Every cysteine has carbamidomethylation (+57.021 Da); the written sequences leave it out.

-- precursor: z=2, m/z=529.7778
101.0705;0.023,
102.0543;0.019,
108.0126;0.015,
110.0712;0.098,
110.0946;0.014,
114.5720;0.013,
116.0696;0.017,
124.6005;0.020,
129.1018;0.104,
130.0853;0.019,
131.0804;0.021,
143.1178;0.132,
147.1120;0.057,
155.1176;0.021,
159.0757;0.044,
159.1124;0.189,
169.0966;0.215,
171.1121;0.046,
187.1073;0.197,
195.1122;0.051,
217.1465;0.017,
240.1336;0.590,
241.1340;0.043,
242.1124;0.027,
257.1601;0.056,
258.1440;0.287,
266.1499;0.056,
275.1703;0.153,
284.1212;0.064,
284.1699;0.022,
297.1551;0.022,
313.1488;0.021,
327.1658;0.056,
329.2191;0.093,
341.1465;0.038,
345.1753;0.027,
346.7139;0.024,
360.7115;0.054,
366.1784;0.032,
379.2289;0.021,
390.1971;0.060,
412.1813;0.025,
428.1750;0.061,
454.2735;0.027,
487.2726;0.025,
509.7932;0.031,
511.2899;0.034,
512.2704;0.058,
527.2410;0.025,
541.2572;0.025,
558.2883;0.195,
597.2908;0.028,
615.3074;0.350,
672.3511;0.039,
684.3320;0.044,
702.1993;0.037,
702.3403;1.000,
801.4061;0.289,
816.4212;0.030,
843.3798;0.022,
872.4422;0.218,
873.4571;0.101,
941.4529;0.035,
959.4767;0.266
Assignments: {"y1": 147.1120, "y2": 275.1703, "y3": 390.1971, "y5": 558.2883, "y6": 615.3074, "y7": 702.3403, "y8": 801.4061, "y9": 872.4422, "y10": 959.4767, "b2": 187.1073, "b3": 258.1440, "y1-18": 129.1018, "y1-17": 130.0853, "y2-18": 257.1601, "y5-17": 541.2572, "y7-18": 684.3320, "b2-18": 169.0966, "b3-18": 240.1336, "a2": 159.1124, "internal SA-28": 131.0804, "internal AV-28": 143.1178, "internal SA": 159.0757, "internal AV": 171.1121, "internal SGP": 242.1124, "internal PAD": 284.1212, "internal SGPA": 313.1488, "internal GPAD": 341.1465, "internal SAVS": 345.1753, "internal PADQ": 412.1813, "imm(Q)": 101.0705}
Peptide matches:
* VSAVSGPADQK 0.99
Modifications: none | Formula: C44H75N13O17 | Mass error: +0.6 ppm | Measured neutral mass: 1057.541 Da

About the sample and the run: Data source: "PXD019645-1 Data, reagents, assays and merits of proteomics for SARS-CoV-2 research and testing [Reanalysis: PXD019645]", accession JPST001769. The data also served to build spectral libraries for DIA and PRM assays of SARS-CoV-2 proteins. The protein sample was treated with trypsin for digestion. The instrument used was Orbitrap Fusion Lumos.